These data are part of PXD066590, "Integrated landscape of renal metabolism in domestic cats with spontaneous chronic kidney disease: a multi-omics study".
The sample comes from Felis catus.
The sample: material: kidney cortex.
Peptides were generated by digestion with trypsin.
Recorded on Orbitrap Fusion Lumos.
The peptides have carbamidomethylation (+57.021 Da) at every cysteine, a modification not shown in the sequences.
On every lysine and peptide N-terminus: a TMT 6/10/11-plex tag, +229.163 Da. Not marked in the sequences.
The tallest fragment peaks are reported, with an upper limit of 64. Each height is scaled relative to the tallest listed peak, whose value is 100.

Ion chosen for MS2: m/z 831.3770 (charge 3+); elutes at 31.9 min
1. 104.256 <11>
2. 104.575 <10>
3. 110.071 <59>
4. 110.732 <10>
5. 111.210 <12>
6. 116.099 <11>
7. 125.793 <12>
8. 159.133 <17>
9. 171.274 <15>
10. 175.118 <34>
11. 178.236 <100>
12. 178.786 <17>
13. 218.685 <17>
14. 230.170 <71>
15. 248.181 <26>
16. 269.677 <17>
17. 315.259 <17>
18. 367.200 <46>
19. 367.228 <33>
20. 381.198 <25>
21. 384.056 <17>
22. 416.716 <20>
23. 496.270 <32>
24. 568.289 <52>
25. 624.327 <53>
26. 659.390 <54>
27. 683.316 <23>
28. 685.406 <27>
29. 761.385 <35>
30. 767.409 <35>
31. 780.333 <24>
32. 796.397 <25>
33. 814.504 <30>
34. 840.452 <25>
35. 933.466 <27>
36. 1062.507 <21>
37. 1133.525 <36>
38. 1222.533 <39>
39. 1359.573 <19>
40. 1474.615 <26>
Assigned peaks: y1+ at 175.12, y4+ at 568.29, y5+ at 683.32, y6+ at 796.40, y7+ at 933.47, y8+ at 1062.51, y9+ at 1222.53, y10+ at 1359.57, y11+ at 1474.62, b1+ at 367.23, b2+ at 496.27, b3+ at 624.33, b4+ at 761.39, b4++ at 381.20, b5++ at 416.72, b7+ at 1133.53, b10++ at 780.33, immonium H at 110.07, intact tag at 230.17
Sequence: HEQHAWDHCEHLDYVMR
P(correct): 99%
PTMs: only the fixed ones; Formula: C105[13C]4H155N32[15N]O31S2; Error: -0.8 ppm; Intensity explained: 55%; Protein: NADH dehydrogenase [ubiquinone] 1 beta subcomplex subunit 7 (NDUFB7, A0ABI8AS26); Protein positions: 82-98